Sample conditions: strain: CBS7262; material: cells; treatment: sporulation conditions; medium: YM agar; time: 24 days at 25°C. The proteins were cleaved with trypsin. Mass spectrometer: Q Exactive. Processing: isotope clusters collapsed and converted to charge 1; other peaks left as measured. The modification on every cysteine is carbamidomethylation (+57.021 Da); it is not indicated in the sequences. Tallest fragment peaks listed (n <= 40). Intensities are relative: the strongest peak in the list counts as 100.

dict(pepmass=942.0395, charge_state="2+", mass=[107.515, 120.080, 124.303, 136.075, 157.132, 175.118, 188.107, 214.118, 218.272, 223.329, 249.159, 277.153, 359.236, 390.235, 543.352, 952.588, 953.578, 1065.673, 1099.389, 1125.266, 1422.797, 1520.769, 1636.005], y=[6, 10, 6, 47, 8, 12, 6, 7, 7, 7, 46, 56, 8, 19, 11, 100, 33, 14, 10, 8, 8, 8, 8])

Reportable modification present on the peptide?
No modifications to list.

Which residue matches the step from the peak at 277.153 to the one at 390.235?
Measured gap 113.082 versus residue mass 113.084: a match to leucine or isoleucine (L/I).

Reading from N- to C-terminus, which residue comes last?
Arginine, written R.

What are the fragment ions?
175.118 [y1]; 359.236 [y3]; 543.352 [y5]; 952.588 [y9]; 1065.673 [y10]; 1422.797 [y13]; 277.153 [b2]; 390.235 [b3]; 249.159 [a2]; 136.075 [imm. Y]

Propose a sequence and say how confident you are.
IYLANNELPQALALAIR
Est. probability: 0.99
Close rivals: none close

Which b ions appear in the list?
b2 and b3.

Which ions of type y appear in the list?
y1, y3, y5, y9, y10 and y13.